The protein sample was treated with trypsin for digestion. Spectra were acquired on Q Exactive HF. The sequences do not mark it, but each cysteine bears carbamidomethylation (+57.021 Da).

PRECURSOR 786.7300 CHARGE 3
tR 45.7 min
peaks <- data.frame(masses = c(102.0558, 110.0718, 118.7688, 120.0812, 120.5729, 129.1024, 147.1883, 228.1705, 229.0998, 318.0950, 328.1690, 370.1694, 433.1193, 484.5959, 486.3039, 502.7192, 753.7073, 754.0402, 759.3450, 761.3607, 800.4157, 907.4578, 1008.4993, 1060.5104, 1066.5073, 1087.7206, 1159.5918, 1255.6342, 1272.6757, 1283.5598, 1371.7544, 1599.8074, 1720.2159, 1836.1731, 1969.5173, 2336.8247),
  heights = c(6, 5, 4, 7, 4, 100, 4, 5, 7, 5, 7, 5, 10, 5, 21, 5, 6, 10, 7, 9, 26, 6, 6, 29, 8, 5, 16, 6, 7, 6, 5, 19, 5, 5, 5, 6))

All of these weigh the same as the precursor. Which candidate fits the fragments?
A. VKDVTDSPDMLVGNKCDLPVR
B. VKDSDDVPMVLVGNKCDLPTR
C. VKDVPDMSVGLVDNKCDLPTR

B. b and y ions with a match: 4 for A, 12 for B and 4 for C.

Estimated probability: 99%
Annotation:
mz,ion
228.1705,b2
229.0998,internal PM
318.0950,internal DSD
328.1690,internal VPM
433.1193,internal DSDD
486.3039,y4
753.7073,y20+++
754.0402,y20+++ isotope
759.3450,b7
761.3607,y6
800.4157,y14++
907.4578,y16++
1008.4993,y18++
1060.5104,y9
1159.5918,y10
1255.6342,y11-NH3
1272.6757,y11
1371.7544,y12
1599.8074,y14